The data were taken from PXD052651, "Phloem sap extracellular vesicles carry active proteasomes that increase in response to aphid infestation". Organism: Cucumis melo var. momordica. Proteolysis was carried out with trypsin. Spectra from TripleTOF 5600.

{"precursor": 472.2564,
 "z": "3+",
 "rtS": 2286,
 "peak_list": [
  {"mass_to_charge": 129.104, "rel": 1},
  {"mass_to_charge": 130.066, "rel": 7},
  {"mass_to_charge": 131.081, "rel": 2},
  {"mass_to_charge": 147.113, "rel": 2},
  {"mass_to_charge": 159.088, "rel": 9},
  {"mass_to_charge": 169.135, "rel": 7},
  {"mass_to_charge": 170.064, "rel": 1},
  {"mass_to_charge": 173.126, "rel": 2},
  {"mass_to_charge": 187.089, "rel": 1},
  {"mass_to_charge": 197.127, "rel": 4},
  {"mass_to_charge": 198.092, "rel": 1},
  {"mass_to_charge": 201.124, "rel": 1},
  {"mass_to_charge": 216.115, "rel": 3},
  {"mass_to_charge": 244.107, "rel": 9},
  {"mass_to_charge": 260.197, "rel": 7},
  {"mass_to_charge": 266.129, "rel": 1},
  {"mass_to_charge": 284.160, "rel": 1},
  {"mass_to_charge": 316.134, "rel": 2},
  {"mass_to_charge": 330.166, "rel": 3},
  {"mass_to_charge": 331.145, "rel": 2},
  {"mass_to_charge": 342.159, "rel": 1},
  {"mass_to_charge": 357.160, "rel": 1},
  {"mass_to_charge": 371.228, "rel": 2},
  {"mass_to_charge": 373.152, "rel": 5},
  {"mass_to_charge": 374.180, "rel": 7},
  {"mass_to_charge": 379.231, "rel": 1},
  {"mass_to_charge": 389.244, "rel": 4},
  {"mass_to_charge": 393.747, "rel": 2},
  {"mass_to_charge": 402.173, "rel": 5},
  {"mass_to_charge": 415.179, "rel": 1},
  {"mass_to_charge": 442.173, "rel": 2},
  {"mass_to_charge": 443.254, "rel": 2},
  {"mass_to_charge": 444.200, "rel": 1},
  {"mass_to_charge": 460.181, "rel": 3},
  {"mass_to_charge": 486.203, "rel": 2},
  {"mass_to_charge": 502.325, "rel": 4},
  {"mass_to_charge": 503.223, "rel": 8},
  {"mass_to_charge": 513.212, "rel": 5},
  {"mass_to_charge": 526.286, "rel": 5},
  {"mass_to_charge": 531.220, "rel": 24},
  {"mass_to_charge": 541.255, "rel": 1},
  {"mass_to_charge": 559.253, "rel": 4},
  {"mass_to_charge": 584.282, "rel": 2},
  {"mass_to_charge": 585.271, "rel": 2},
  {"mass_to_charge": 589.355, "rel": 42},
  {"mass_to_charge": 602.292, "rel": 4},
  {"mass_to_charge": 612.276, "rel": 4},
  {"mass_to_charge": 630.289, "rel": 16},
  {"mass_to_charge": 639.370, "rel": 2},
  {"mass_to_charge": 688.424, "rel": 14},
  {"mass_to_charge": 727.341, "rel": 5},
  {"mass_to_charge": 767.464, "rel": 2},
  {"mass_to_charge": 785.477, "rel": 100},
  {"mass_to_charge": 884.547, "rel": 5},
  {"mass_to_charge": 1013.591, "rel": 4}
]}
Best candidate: ASGWEVPVSIELK
P(correct): 99%
Modifications: none
Chemical formula: C65H103N15O20
Precursor error: -2.1 ppm
Explained intensity: 86%
From protein: Protein PHLOEM PROTEIN 2-LIKE A1-like (E5676_scaffold13G002890, A0A5D3C6S9)
Protein positions: 127-139
Protein's organism: Cucumis melo
Measured neutral mass: 1413.747 Da
Labelled peaks: y1 147.113 | y2 260.197 | y4 502.325 | y5 589.355 | y6 688.424 | y7 785.477 | y8 884.547 | y9 1013.591 | b4 402.173 | b5 531.220 | b6 630.289 | b7 727.341 | y1-H2O 129.104 | y3-H2O 371.228 | y7-H2O 767.464 | b5-H2O 513.212 | b6-H2O 612.276 | a2 131.081 | a4 374.180 | a5 503.223 | a6 602.292 | int VP-CO 169.135 | int VP 197.127 | int SI 201.124 | int GW-CO 216.115 | int GW 244.107 | int PVS 284.160 | int SIE 330.166 | int GWE 373.152 | int SIEL 443.254 | int SGWE 460.181 | int PVSIE 526.286 | int PVSIEL 639.370